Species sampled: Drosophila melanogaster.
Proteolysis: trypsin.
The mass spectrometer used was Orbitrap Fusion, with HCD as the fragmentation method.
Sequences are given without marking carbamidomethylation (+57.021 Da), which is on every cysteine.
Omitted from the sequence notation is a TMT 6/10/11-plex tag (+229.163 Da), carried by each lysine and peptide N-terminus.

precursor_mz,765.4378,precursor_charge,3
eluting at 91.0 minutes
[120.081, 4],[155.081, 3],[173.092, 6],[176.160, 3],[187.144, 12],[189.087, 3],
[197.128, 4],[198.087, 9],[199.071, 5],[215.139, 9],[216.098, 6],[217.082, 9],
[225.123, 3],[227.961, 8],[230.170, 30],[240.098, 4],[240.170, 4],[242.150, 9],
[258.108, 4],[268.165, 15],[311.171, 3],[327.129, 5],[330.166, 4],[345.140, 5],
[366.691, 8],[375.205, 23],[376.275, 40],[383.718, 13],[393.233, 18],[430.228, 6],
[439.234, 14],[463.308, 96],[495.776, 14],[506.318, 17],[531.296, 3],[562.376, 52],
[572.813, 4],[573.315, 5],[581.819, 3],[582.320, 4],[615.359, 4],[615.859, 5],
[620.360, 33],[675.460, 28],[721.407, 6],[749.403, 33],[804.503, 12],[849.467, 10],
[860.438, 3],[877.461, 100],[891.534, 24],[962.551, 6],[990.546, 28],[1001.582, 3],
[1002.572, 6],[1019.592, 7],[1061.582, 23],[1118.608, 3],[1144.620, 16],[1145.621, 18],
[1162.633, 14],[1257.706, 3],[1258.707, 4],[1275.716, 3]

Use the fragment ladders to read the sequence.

Precursor m/z 765.4378, charge 3+, neutral mass 2293.292 Da.

Beginning at water plus a proton (19.018), read the y ions from the C-terminus:
y1 376.275: +357.257 = K(+229.16)
y2 463.308: +87.033 = S
y3 562.376: +99.068 = V
y4 675.460: +113.084 = L/I
y5 804.503: +129.043 = E
y6 891.534: +87.031 = S
y7 1019.592: +128.058 = Q
From the end of the y ladder to the whole peptide (MH+): 1274.71 = a stretch of undetermined residues

b ions, from the N-terminus, starting at a proton (1.007):
b1 393.233: +392.226 = Y with the terminal +229.16
b2 506.318: +113.085 = L/I
b3 620.360: +114.042 = N
b4 749.403: +129.043 = E
b5 877.461: +128.058 = Q
b6 990.546: +113.085 = L/I
b7 1061.582: +71.036 = A
b8 1162.633: +101.051 = T
b9 1275.716: +113.083 = L/I

Answer: the peptide is YLNEQIATLQSELVSK, with calculated mass 2293.294 Da. The ladders do not distinguish L from I.

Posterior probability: 0.99
Ion assignments: 155.081 -> int(AT-H2O), 173.092 -> int(AT), 187.144 -> int(TL-CO), 189.087 -> int(SE-CO), 197.128 -> int(TL-H2O), 198.087 -> int(QS-H2O), 199.071 -> int(SE-H2O), 215.139 -> int(TL), 216.098 -> int(QS), 217.082 -> int(SE), 230.170 -> cleaved tag, 240.098 -> int(EQ-H2O), 242.150 -> int(QI), 258.108 -> int(EQ), 327.129 -> int(QSE-H2O), 330.166 -> int(SEL), 345.140 -> int(QSE), 376.275 -> y1, 393.233 -> b1, 430.228 -> int(TLQS), 463.308 -> y2, 506.318 -> b2, 562.376 -> y3, 620.360 -> b3, 675.460 -> y4, 721.407 -> a4, 749.403 -> b4, 804.503 -> y5, 849.467 -> a5, 860.438 -> b5-NH3, 877.461 -> b5, 891.534 -> y6, 962.551 -> a6, 990.546 -> b6, 1001.582 -> y7-H2O, 1002.572 -> y7-NH3, 1019.592 -> y7, 1061.582 -> b7, 1144.620 -> b8-H2O, 1145.621 -> b8-H2O iso1, 1162.633 -> b8, 1257.706 -> b9-H2O, 1258.707 -> b9-H2O iso1, 1275.716 -> b9